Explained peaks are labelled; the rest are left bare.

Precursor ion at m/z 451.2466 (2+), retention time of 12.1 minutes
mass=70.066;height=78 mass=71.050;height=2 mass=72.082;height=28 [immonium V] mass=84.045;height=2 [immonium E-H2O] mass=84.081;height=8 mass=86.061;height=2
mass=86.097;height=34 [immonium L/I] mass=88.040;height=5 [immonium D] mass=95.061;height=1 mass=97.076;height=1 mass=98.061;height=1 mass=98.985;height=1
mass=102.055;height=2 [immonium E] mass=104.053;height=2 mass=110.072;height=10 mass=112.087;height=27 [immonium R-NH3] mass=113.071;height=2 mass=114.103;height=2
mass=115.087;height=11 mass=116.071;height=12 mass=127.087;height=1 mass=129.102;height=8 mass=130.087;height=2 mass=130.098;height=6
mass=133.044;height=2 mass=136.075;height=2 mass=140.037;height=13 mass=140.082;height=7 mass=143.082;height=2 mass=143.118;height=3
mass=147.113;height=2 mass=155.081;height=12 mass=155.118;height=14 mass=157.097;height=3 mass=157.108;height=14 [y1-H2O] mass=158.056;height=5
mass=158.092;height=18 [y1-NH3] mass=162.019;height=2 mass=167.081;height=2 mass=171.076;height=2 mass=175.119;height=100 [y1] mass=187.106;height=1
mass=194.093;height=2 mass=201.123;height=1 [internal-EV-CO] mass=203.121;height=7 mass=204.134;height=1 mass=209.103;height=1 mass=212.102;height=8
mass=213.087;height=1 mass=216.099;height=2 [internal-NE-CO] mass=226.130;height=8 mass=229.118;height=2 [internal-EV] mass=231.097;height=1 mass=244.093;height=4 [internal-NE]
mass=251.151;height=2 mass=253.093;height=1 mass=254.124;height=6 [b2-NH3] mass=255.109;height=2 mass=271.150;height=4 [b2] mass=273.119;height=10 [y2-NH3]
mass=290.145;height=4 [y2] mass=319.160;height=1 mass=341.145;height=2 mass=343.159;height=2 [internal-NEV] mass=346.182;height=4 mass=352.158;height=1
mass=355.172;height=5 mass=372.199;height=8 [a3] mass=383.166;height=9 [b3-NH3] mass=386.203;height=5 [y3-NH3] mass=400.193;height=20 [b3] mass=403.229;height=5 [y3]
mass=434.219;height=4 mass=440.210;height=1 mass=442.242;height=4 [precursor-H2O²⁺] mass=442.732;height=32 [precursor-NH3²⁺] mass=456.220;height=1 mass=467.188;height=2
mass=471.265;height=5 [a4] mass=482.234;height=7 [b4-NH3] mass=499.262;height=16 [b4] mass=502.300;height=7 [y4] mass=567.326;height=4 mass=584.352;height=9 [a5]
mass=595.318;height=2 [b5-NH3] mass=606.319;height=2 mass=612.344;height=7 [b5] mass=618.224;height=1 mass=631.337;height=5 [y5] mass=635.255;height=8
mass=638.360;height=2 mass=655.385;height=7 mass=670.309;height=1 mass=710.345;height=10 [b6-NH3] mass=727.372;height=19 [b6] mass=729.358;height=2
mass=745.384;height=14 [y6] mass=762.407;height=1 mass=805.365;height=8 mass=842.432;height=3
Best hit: RNEVLDR
Confidence in the match: 99%
Alternatives: n/a
Elemental formula: C36H64N14O13
Calculated monoisotopic mass: 900.4777 Da
Precursor error: +1.0 ppm
Intensity explained: 59%
Bond coverage: 6 of 6
Species: Homo sapiens
Measured neutral mass: 900.479 Da
Residues whose order the peaks leave open: none

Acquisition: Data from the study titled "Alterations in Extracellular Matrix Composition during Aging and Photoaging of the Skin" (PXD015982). This sample is of Homo sapiens origin. Sample details: material: skin, hip. Enzyme: trypsin. The mass spectrometer was LTQ Orbitrap Velos.